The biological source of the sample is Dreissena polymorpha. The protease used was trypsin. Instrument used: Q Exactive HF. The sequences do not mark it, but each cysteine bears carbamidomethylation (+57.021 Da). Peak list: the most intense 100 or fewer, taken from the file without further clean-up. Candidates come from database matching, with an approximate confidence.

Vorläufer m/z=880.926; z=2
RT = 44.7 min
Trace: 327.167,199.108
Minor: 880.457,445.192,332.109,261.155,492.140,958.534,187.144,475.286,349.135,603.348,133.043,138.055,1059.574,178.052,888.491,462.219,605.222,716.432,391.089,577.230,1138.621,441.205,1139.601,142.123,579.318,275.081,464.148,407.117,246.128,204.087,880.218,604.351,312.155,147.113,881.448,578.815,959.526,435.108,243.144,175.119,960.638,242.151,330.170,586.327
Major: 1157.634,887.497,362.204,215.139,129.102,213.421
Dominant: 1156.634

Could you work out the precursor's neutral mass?
1759.837 Da, from (m/z − 1.00728) × 2.

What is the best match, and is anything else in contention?
ITDDCPTAGNIQLTNK - very strong, 99%

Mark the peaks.
y(1)-H2O (129.102); imm C(cam) (133.043); y(1) (147.113); a(2) (187.144); PT internal (199.108); b(2) (215.139); IQ internal (242.151); y(2)-H2O (243.144); y(2) (261.155); b(3)-H2O (312.155); PTAG internal (327.167); b(3) (330.170); TDD internal (332.109); y(3) (362.204); DDC internal (391.089); b(4) (445.192); y(4) (475.286); TDDC internal (492.140); a(5) (577.230); y(11)^2 (578.815); y(11)^2 isotope (579.318); y(5)-NH3 (586.327); y(5) (603.348); y(5) isotope (604.351); b(5) (605.222); y(6) (716.432); y(8) (887.497); y(9) (958.534); y(10) (1059.574); y(11)-H2O (1138.621); y(11)-NH3 (1139.601); y(11) (1156.634); y(11) isotope (1157.634)

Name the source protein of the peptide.
VWFA domain-containing protein (DPMN_110612, A0A9D4KCQ4), residues 488 to 503.

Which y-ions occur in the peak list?
y1, y2, y3, y4, y5, y6, y8, y9, y10 and y11.

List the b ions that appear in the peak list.
b2, b3, b4 and b5.